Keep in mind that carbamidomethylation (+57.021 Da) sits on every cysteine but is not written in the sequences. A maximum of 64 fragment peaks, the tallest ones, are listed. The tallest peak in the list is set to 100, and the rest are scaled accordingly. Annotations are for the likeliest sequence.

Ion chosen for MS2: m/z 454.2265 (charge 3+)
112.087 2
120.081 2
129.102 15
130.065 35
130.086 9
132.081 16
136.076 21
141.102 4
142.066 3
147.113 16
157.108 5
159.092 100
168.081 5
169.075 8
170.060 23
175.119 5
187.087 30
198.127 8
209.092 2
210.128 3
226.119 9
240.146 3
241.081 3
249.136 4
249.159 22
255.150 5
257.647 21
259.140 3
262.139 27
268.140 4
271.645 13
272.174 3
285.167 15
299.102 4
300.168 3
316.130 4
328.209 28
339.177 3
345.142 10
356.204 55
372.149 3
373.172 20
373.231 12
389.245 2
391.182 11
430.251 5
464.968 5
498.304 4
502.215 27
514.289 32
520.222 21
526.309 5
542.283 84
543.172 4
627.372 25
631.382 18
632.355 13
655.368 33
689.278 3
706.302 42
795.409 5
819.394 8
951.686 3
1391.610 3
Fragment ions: 112.087 immonium R-NH3, 129.102 y1-H2O, 130.086 y1-NH3, 147.113 y1, 159.092 immonium W, 187.087 y3-H2O^2, 262.139 y2, 268.140 b2-NH3, 271.645 b4^2, 272.174 int(WL-CO), 285.167 b2, 300.168 int(WL), 316.130 int(WE), 328.209 a3, 339.177 b3-NH3, 345.142 y5-NH3^2, 356.204 b3, 373.172 y3-H2O, 391.182 y3, 502.215 y4-H2O, 514.289 a4, 520.222 y4, 542.283 b4, 627.372 a5, 655.368 b5, 689.278 y5-NH3, 706.302 y5, 819.394 y6
Assignment: RQAWLWEEDK, probability 99%
Mass error: +0.4 ppm | Bonds covered: 8 of 9 | Taxon: Homo sapiens | Precursor neutral mass: 1359.658 Da

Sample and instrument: The sample material stems from Homo sapiens. The proteins were cleaved with trypsin. Fragmentation | HCD.